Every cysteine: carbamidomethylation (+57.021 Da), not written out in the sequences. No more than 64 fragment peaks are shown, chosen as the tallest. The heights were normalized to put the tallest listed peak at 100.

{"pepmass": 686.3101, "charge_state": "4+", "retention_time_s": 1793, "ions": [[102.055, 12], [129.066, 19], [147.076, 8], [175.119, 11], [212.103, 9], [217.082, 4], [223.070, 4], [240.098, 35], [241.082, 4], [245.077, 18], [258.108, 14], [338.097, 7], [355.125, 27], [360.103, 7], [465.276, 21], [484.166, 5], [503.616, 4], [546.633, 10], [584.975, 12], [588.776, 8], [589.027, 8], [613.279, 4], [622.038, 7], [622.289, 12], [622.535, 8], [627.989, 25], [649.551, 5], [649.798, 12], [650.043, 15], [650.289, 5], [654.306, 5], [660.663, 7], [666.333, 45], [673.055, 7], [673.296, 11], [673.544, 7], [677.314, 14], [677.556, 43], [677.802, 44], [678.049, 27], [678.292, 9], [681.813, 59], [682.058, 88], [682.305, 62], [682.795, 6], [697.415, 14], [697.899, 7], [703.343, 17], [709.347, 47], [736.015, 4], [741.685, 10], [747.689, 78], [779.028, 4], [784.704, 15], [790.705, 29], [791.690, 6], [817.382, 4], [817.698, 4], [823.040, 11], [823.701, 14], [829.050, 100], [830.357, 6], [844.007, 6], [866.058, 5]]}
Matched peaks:
- 175.12: y1
- 697.42: y12^2
- 465.28: y12^3
- 503.62: y13^3
- 546.63: y14^3
- 584.98: y15^3
- 627.99: y16^3
- 666.33: y17^3
- 709.35: y18^3
- 747.69: y19^3
- 790.71: y20^3
- 829.05: y21^3
- 622.04: y21^4
- 258.11: b2
- 240.10: b2-H2O
- 241.08: b2-NH3
- 355.13: b3-H2O
- 484.17: b4-H2O
- 102.06: a1
- 681.81: p-H2O^4
- 682.06: p-NH3^4
- 217.08: internal DE-CO
- 245.08: internal DE
- 360.10: internal DED
- 622.29: y21^4 M+1
- 622.54: y21^4 M+2
- 682.31: p-NH3^4 M+1
Best candidate: EQDEDEDEDEDKPRPSRPSQGKR 0.99
Mods: none | Error: -0.4 ppm | Intensity explained: 66% | Cleavages seen: 11 of 22 | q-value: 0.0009 | Precursor neutral mass: 2741.211 Da

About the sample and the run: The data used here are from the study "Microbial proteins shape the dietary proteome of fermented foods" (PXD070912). Proteolytic enzyme: trypsin. Acquired on Orbitrap Exploris 480 with HCD.